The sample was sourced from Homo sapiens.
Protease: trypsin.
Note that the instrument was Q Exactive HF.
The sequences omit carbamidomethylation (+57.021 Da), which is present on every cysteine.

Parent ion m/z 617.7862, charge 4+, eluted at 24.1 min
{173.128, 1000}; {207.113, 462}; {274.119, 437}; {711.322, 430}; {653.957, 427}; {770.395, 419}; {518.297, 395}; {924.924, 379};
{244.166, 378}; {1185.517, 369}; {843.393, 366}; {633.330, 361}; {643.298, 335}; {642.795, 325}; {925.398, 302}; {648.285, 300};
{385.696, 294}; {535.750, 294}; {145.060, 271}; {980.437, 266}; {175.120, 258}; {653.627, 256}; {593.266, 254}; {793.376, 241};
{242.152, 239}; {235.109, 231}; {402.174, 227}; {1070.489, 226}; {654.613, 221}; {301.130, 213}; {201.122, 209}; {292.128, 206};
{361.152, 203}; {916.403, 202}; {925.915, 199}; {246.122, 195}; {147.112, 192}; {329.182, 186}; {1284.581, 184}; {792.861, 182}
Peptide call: GSFSIQYTYHVDANDHDQSRK
How sure: secure, 99%
PTMs: none
Elemental formula: C106H154N32O37
Monoisotopic mass: 2467.1153 Da
Backbone bonds with an ion: 13 of 20
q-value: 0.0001
Protein: Semenogelin-1 (SEMG1, P04279)
Position in protein: 61-81
Organism: Homo sapiens
Measured neutral mass: 2467.116 Da
Order not fixed by the main ion series: G1-S2, S4-Q6, A13-D15, Q18-R20
Peak assignments:
- b2, 145.06
- y1, 147.11
- int. SI-CO, 173.13
- int. SI, 201.12
- int. SF-CO, 207.11
- int. SF, 235.11
- b3-H2O, 274.12
- b3, 292.13
- int. YH, 301.13
- int. SIQ, 329.18
- b4-H2O, 361.15
- y6 2+, 385.70
- int. TYH, 402.17
- y4, 518.30
- y9 2+, 535.75
- y10 2+, 593.27
- y5, 633.33
- y11 2+, 642.80
- y11 2+ 13C, 643.30
- y12 2+, 711.32
- y6, 770.40
- y13 2+, 792.86
- y14 2+, 843.39
- y15-NH3 2+, 916.40
- y15 2+, 924.92
- y16-NH3 2+, 980.44
- y9, 1070.49
- y10, 1185.52
- y11, 1284.58